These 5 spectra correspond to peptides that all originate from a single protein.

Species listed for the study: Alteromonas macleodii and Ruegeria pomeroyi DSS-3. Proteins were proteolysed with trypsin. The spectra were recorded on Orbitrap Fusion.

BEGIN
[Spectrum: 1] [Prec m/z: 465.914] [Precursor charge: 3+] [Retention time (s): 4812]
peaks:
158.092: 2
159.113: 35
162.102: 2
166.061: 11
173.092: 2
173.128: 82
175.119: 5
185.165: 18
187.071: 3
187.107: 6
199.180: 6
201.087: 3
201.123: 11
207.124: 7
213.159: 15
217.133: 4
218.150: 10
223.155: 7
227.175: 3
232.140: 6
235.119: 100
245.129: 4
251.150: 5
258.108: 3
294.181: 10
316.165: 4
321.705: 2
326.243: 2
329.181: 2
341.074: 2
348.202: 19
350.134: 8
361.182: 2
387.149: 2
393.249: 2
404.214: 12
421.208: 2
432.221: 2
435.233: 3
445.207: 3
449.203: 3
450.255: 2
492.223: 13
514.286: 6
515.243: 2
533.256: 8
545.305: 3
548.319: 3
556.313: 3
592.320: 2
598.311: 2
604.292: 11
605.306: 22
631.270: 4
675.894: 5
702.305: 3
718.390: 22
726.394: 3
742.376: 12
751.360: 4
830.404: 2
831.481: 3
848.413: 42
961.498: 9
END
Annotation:
218.150 → y(2) +AK
404.214 → y(4) +GE
533.256 → y(5) +E
604.292 → y(6) +A
751.360 → y(7) +F
848.413 → y(8) +P
961.498 → y(9) +I
598.311 → y(11)++ +PH
201.123 → b(2) +SI
435.233 → b(4) +PH
548.319 → b(5) +I
329.181 → y(3)-H2O
515.243 → y(5)-H2O
830.404 → y(8)-H2O
173.128 → a(2)
258.108 → int AEG
316.165 → int PFA
348.202 → int IPH
387.149 → int AEGE
445.207 → int PFAE
592.320 → int PHIPF
631.270 → int PFAEGE
Rank 1: SIPHIPFAEGEAK, very high

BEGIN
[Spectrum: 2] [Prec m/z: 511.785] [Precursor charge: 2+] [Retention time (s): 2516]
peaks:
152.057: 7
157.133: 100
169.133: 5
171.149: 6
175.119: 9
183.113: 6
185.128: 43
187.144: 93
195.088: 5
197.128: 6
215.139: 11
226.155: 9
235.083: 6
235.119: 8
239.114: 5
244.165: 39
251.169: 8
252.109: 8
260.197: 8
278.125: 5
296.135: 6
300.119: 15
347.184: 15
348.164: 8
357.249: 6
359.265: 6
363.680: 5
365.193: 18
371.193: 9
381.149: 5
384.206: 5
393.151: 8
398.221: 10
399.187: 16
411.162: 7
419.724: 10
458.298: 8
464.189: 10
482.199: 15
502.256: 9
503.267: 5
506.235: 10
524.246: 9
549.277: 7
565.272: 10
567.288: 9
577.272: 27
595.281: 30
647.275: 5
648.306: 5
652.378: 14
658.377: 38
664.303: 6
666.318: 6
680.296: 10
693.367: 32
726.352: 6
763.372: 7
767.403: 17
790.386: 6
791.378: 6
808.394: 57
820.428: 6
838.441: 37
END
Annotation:
244.165 → y(2) +PK
357.249 → y(3) +L
458.298 → y(4) +T
652.378 → y(6) +GH
767.403 → y(7) +D
384.206 → y(7)++
838.441 → y(8) +A
419.724 → y(8)++
185.128 → b(2) +AL
371.193 → b(4) +AD
565.272 → b(6) +GH
666.318 → b(7) +T
226.155 → y(2)-H2O
820.428 → y(8)-H2O
648.306 → b(7)-H2O
157.133 → a(2)
503.267 → prec-NH3++
278.125 → int GHT-H2O
296.135 → int GHT
381.149 → int ADGH
411.162 → int DGHT
Rank 1: ALADGHTLPK, very high
Apparently also in the isolation window: LNHPSDVLK [z=2] - y(2) 260.197, y(3) 359.265, b(3) 365.193, b(5) 549.277, y(6) 658.377, b(6) 664.303, b(7) 763.372

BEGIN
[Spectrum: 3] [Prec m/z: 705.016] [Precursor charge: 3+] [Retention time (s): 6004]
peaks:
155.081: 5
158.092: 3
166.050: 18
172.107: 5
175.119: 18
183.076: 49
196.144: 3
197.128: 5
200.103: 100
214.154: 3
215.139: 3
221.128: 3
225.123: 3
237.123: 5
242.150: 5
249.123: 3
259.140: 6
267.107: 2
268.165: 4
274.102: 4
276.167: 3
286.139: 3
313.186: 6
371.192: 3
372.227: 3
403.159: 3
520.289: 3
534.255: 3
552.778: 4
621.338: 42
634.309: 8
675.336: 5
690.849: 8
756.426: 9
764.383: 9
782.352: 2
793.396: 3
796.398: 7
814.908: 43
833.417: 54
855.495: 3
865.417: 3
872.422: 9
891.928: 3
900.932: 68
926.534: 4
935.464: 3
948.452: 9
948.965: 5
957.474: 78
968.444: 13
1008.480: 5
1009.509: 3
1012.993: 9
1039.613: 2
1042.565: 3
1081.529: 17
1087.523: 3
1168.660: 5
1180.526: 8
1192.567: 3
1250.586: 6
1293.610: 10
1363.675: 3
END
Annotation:
175.119 → y(1) +R
276.167 → y(2) +T
520.289 → y(4) +ML
621.338 → y(5) +T
833.417 → y(7) +PD
948.452 → y(8) +D
552.778 → y(9)++ +R
634.309 → y(10)++ +Y
690.849 → y(11)++ +L
764.383 → y(12)++ +F
814.908 → y(13)++ +T
872.422 → y(14)++ +D
900.932 → y(15)++ +G
957.474 → y(16)++ +I
200.103 → b(2) +AQ
313.186 → b(3) +I
158.092 → y(1)-NH3
259.140 → y(2)-NH3
372.227 → y(3)-NH3
1087.523 → y(9)-NH3
1250.586 → y(10)-NH3
1363.675 → y(11)-NH3
891.928 → y(15)-H2O++
948.965 → y(16)-NH3++
1012.993 → y(17)-NH3++
183.076 → b(2)-NH3
172.107 → a(2)
197.128 → int LT-H2O
215.139 → int LT
221.128 → int TF-CO
249.123 → int TF
274.102 → int GDT
286.139 → int IGD
Rank 1: AQIGDTFLYRDPDTMLTR, very high
Apparently also in the isolation window: IQELAVPLEEIR [z=2] - b(2) 242.150, b(3) 371.192, y(6) 756.426, y(7) 855.495, y(8) 926.534, y(9) 1039.613, y(10) 1168.660

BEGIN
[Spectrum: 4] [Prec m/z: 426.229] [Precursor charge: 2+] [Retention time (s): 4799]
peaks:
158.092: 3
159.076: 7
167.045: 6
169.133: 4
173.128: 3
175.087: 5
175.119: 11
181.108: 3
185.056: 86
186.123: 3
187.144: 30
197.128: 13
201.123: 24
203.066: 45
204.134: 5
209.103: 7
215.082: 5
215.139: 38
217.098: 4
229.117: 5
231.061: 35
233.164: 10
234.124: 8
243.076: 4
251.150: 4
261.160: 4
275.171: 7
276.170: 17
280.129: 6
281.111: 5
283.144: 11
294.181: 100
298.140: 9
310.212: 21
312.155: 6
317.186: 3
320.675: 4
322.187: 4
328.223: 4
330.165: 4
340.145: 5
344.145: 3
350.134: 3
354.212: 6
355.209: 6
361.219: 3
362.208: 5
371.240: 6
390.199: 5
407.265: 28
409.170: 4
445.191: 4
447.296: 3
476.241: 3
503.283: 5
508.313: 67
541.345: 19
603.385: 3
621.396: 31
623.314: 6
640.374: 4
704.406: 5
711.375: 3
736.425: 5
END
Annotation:
294.181 → y(2) +FK
407.265 → y(3) +L
508.313 → y(4) +T
621.396 → y(5) +I
736.425 → y(6) +D
231.061 → b(2) +DD
344.145 → b(3) +I
445.191 → b(4) +T
276.170 → y(2)-H2O
603.385 → y(5)-H2O
203.066 → a(2)
310.212 → int ITL-H2O
312.155 → int DIT-H2O
328.223 → int ITL
330.165 → int DIT
362.208 → int TLF
Rank 1: DDITLFK, very high
Apparently also in the isolation window: NFGIMAHIDAGK [z=3] - y(2) 204.134, y(3) 275.171, y(4) 390.199, y(5) 503.283, y(7) 711.375

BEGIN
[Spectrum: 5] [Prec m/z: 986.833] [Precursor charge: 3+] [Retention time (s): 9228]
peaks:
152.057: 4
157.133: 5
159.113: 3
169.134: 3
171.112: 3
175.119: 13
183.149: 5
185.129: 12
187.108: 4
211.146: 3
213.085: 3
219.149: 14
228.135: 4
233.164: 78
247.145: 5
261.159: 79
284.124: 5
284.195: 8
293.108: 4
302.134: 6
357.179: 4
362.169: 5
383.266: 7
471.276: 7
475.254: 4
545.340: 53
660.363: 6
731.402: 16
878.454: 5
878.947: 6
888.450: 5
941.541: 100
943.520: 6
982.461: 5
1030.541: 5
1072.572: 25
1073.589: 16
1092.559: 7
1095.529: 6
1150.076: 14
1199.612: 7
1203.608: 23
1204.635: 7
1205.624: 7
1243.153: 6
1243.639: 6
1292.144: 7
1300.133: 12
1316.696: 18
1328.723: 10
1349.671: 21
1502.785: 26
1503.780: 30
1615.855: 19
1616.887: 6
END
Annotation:
175.119 → y(1) +R
545.340 → y(5)
660.363 → y(6) +D
731.402 → y(7) +A
941.541 → y(9) +PL
471.276 → y(9)++
1072.572 → y(10) +M
1203.608 → y(11) +M
1316.696 → y(12) +L
1502.785 → y(14) +GE
1615.855 → y(15) +I
1300.133 → y(24)++
1349.671 → y(25)++ +V
261.159 → b(2) +IF
475.254 → b(4) +VD
878.454 → b(16)++
1150.076 → b(21)++
233.164 → a(2)
157.133 → int LA-CO
159.113 → int SV-CO
171.112 → int IG
183.149 → int PL-CO
185.129 → int LA
187.108 → int SV
211.146 → int PL
219.149 → int FV-CO
247.145 → int FV
284.124 → int VDS-H2O
302.134 → int VDS
357.179 → int LADG
362.169 → int FVD
1503.780 → y(14) isotope
Rank 1: IFVDSVDTTLDHIGELMMPLADGVITR, very high

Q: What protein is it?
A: Ornithine cyclodeaminase/mu-crystallin family protein (SPO3821, Q5LLV0, Ruegeria pomeroyi).

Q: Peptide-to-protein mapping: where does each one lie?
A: SIPHIPFAEGEAK (2-14), ALADGHTLPK (23-32), AQIGDTFLYRDPDTMLTR (33-50), IFVDSVDTTLDHIGELMMPLADGVITR (231-257), DDITLFK (275-281).

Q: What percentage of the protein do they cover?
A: 25% of the protein: 75 of 302 residues.